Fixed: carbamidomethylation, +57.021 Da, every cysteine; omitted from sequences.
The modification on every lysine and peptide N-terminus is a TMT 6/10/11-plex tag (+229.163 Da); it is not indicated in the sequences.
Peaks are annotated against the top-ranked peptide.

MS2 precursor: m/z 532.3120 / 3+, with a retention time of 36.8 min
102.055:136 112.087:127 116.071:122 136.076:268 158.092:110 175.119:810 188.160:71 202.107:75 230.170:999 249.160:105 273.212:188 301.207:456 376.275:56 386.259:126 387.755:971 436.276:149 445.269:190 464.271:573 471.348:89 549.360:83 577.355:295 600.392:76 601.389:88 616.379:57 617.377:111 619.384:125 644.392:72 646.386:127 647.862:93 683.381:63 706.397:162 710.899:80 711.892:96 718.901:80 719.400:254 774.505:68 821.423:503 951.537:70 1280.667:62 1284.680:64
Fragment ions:
- 102.055: immonium E
- 112.087: immonium R-NH3
- 136.076: immonium Y
- 158.092: y1-NH3
- 175.119: y1
- 230.170: whole tag
- 273.212: a1
- 301.207: b1
- 387.755: y4++
- 436.276: a2
- 445.269: y5++
- 464.271: b2
- 471.348: internal-LK
- 549.360: a3
- 577.355: b3
- 600.392: internal-LKE
- 644.392: y3-NH3
- 646.386: b7++
- 647.862: y8++
- 706.397: b4
- 774.505: y4
- 821.423: b5
Plausible peptides: {"AYIEDLKER": 0.99}
Modified residues: only the fixed ones | Elemental formula: C66[13C]8H121N15[15N]2O21 | Calculated mass: 1593.9132 Da | Mass error: +0.6 ppm | Backbone bonds with an ion: 7 of 8 | Protein match: Leucine-rich repeat-containing protein 2 (Lrrc2, Q8VDB8) | Residues: 347-355 | Observed mass: 1593.914 Da | Order not fixed by the main ion series: L6-K7

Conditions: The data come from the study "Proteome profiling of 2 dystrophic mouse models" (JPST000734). Sample organism: Mus musculus. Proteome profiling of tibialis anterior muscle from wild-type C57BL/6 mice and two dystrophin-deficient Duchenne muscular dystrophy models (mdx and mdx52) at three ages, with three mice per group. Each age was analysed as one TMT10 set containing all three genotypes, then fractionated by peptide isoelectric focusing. Conditions of this sample: strain: C57BL/6 background; material: tibialis anterior muscle; health: mixed: healthy and Duchenne muscular dystrophy models; multiplexed genotypes: wild type, mdx, mdx52 (3 mice each); fraction: IEF fraction 64. The digestion used trypsin. Measured on Q Exactive (HCD).